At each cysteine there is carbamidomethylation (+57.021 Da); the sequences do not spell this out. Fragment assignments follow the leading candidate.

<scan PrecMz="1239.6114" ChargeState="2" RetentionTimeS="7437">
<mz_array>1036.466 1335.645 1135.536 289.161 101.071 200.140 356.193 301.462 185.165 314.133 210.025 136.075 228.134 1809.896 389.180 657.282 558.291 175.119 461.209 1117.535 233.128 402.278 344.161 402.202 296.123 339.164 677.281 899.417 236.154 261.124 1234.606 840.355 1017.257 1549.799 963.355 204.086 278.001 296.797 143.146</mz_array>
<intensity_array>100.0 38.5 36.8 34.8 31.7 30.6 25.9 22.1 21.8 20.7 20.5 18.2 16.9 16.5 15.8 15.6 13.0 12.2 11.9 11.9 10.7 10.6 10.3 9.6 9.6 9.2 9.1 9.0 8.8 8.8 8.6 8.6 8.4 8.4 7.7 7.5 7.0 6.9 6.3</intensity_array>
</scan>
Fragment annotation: 175.12: y1 | 289.16: y3 | 461.21: y5 | 677.28: y7 | 840.36: y8 | 1036.47: y10 | 1135.54: y11 | 1234.61: y12 | 1335.65: y13 | 1549.80: y15 | 1809.90: y17 | 228.13: b2 | 356.19: b3 | 1117.54: y11-H2O | 339.16: b3-NH3 | 200.14: a2 | 233.13: PY-CO internal | 261.12: PY internal | 296.12: PDT-H2O internal | 314.13: PDT internal | 101.07: Q immonium | 136.08: Y immonium
Ranked matches:
#1 NLQPDTPYTITVVPVYSEGDGGR (high)
PTMs: none | Molecular formula: C109H168N28O38 | Backbone bonds with an ion: 13 of 22 | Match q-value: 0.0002

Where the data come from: The sample was obtained from Sus scrofa domesticus. The proteins were cleaved with trypsin. Acquired on Q Exactive HF with HCD.